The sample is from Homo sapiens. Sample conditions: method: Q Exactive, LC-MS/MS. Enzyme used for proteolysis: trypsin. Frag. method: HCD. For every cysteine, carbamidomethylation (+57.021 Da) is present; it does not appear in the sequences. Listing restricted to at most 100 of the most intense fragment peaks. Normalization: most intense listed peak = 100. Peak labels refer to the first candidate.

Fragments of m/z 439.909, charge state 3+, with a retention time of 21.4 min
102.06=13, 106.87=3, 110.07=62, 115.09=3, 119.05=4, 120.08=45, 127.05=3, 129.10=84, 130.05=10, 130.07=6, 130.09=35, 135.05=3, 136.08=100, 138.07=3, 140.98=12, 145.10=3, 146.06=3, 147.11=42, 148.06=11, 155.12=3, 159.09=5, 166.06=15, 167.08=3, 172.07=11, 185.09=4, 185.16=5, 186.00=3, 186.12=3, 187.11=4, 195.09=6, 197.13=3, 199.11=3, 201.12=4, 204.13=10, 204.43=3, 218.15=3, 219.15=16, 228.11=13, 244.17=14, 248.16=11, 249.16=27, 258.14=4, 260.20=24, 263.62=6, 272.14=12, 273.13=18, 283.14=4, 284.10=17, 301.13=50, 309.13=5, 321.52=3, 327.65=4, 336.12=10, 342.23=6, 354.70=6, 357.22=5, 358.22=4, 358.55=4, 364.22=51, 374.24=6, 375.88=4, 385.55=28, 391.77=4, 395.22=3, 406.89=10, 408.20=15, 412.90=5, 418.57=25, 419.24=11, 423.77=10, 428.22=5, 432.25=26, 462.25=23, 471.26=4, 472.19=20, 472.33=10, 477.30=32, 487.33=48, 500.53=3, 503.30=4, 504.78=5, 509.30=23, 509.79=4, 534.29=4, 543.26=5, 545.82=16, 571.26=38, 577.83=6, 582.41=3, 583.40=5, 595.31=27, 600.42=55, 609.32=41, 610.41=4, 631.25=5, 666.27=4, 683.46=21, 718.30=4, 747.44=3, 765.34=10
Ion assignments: {"y1": 147.11, "y2": 218.15, "y4": 487.33, "y4^2+": 244.17, "y5": 600.42, "y7^2+": 423.77, "y9^2+": 509.30, "y10^2+": 577.83, "y10^3+": 385.55, "b2": 301.13, "b4": 472.19, "b5": 571.26, "b6": 718.30, "y1-H2O": 129.10, "y1-NH3": 130.09, "y2-NH3": 201.12, "y3-NH3": 357.22, "y5-NH3": 583.40, "y6-CH4SO": 683.46, "y7-CH4SO^2+": 391.77, "y9-CH4SO^2+": 477.30, "y10-CH4SO^2+": 545.82, "a2": 273.13, "a5": 543.26, "p-CH4SO^3+": 418.57, "internal HGN": 309.13, "internal HGNV": 408.20, "H immonium": 110.07, "Y immonium": 136.08}
Suggested sequence: YHGNVM[Oxidation]LLRAK (0.99)
PTMs: oxidation on M6
Molecular formula: C58H96N18O15S
Explained intensity: 54%
Backbone bonds with an ion: 8 of 10